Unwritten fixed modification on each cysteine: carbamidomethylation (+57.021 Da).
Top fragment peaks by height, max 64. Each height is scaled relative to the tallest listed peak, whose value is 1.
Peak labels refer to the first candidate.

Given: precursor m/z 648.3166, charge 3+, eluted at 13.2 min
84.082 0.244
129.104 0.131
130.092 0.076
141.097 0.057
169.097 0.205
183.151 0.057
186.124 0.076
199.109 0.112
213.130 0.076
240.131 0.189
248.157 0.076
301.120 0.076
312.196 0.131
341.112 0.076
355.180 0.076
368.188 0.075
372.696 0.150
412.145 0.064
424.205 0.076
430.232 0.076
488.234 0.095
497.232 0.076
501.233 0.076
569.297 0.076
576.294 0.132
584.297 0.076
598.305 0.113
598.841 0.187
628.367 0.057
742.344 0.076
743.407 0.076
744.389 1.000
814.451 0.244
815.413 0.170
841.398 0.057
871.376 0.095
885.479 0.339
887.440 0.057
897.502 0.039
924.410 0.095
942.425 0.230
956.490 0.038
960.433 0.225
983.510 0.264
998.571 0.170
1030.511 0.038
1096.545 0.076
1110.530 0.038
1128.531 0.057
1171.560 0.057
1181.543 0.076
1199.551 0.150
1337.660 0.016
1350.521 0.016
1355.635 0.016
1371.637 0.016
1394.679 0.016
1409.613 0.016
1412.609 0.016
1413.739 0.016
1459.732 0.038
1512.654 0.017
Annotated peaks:
  248.157 y2
  576.294 y5
  744.389 y7
  372.696 y7^2
  815.413 y8
  983.510 y10
  960.433 b10
  1128.531 b12
  1199.551 b13
  488.234 y4-NH3
  341.112 b4-H2O
  412.145 b5-H2O
  742.344 b8-H2O
  871.376 b9-H2O
  942.425 b10-H2O
  1181.543 b13-H2O
  1171.560 a13
  169.097 internal AP
  240.131 internal APA
  368.188 internal PAAQ
  497.232 internal PAAQE
Candidate: EGGDATKTEAPAAPAAQETK - 90%
Modifications: none | Elemental formula: C80H131N23O33 | Precursor error: +0.0 ppm | Backbone bonds with an ion: 5 of 19 | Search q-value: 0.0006 | Taxon: Bos taurus | Observed mass: 1941.928 Da | Order not fixed by the main ion series: E1-A10, P11-A12, P14-A15, A16-E18, T19-K20

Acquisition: The biological source of the sample is Bos taurus. Lens regions micro-dissected, homogenised, SDS-PAGE; 53 kDa band excised, in-gel trypsin digestion; nano C18 LC-MS/MS on TripleTOF, data-dependent acquisition, ProteinPilot search against bovine UniProt. Digested with trypsin. The data come from TripleTOF 5600.